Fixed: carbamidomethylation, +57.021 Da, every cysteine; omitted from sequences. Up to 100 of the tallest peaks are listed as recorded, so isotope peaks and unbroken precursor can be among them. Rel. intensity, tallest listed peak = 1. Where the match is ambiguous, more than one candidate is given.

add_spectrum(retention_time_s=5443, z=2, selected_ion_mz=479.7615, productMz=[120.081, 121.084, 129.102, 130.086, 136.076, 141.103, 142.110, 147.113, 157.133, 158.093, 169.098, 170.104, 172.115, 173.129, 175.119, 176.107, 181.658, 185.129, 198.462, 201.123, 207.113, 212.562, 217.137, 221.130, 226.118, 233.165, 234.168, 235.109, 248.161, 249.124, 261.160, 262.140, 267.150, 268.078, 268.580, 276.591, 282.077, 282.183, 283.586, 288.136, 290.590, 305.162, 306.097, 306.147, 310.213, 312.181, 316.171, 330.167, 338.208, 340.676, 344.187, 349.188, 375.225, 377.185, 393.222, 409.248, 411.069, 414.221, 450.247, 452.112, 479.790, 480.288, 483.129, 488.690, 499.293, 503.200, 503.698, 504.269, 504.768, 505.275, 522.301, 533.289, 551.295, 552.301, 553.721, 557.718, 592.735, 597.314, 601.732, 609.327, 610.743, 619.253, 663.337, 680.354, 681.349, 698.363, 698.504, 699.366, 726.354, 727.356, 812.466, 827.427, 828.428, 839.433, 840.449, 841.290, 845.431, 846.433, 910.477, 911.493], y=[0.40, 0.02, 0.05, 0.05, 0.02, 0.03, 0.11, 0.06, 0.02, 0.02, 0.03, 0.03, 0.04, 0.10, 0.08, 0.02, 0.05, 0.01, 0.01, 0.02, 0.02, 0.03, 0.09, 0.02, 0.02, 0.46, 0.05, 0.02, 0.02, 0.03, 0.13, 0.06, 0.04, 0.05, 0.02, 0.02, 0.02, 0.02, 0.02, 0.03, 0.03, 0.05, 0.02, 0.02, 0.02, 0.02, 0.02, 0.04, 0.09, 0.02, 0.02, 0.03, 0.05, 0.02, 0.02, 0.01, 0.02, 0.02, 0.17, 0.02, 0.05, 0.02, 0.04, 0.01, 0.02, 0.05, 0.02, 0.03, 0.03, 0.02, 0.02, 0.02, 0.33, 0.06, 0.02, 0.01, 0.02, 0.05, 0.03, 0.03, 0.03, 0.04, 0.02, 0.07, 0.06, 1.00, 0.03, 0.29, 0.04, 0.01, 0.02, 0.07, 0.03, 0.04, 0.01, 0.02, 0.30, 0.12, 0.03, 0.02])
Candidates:
#1 IFFTGAFR (99%)
PTMs: none; Theoretical neutral mass: 957.5072 Da; Error: +1.3 ppm; Matched intensity: 62%; Cleavages seen: 6 of 7; From protein: Cytochrome bc1 complex cytochrome b subunit (qcrB, P9WP37); Protein positions: 132-139; Organism: Mycobacterium tuberculosis; Order not fixed by the main ion series: A6-F7
Fragment matches: y6 698.363, a2 233.165, Imm-F 120.081, y5 551.295, y7 845.431, y6 13C 699.366, y4 450.247, b2 261.160, y7 13C 846.433, y1 175.119, y7-H2O 827.427, y6-H2O 680.354, y5 13C 552.301, a2 13C 234.168, y2-NH3 305.162, internal-FT 249.124, y7-H2O 13C 828.428, internal-FTG-H2O 288.136, internal-FT-CO 221.130, Imm-F 13C 121.084, y3 393.222, y5-H2O 533.289, internal-FTG 306.147, internal-FTGA 377.185, y1-NH3 158.093
Another precursor seems to contribute: MIALPALEGVEHR, 3+, precursor 479.26. Ions: y2 312.181, b3 316.171, y5 597.314, y6 726.354, y7 839.433, y8 910.477

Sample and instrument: The sample derives from Mycobacterium tuberculosis H37Rv. Peptides were produced with trypsin as the protease. Acquired on Orbitrap Eclipse.